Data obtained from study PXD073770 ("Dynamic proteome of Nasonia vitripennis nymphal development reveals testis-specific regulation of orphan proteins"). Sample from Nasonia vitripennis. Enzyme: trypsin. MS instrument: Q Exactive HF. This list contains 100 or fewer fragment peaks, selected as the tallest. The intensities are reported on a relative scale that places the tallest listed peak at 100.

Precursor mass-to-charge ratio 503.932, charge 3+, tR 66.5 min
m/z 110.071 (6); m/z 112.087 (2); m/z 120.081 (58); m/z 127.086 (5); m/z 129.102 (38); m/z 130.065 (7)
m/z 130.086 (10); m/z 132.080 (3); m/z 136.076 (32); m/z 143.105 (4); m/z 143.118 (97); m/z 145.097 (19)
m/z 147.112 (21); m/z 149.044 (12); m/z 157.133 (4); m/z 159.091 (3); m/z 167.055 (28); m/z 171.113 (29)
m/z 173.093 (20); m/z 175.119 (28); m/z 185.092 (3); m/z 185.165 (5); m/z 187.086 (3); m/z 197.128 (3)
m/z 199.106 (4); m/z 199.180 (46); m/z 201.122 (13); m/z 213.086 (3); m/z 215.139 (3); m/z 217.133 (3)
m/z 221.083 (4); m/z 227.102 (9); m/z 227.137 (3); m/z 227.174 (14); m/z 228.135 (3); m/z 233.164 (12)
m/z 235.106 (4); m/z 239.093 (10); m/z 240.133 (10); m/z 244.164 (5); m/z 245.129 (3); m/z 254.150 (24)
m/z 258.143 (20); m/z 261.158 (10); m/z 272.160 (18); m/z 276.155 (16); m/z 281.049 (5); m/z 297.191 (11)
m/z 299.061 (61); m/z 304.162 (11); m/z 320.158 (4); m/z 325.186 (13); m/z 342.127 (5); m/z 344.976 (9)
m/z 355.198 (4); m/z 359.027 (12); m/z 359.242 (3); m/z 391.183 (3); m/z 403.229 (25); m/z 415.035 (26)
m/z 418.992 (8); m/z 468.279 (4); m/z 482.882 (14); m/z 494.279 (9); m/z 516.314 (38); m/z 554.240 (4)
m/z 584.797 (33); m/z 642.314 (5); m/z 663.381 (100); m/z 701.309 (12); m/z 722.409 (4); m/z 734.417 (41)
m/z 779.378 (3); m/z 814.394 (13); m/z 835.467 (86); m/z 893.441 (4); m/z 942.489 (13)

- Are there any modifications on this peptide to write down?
  No, there is none to report.

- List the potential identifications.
  * IIDPEKIFYDEK - 0.99

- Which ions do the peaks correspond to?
  120.081 [immonium F] | 129.102 [y1-H2O] | 130.086 [y1-NH3] | 136.076 [immonium Y] | 147.112 [y1] | 187.086 [y3-H2O(2+)] | 199.180 [a2] | 227.174 [b2] | 258.143 [y2-H2O] | 276.155 [y2] | 342.127 [int DPE] | 355.198 [int PEK] | 391.183 [y3] | 468.279 [int PEKI] | 554.240 [y4] | 584.797 [y9(2+)] | 642.314 [y10(2+)] | 701.309 [y5] | 814.394 [y6] | 942.489 [y7]
Probably co-isolated: GITAFLVER (2+, m/z 503.29): 171.113 [b2] | 175.119 [y1] | 272.160 [b3] | 304.162 [y2] | 403.229 [y3] | 516.314 [y4] | 663.381 [y5] | 734.417 [y6] | 835.467 [y7]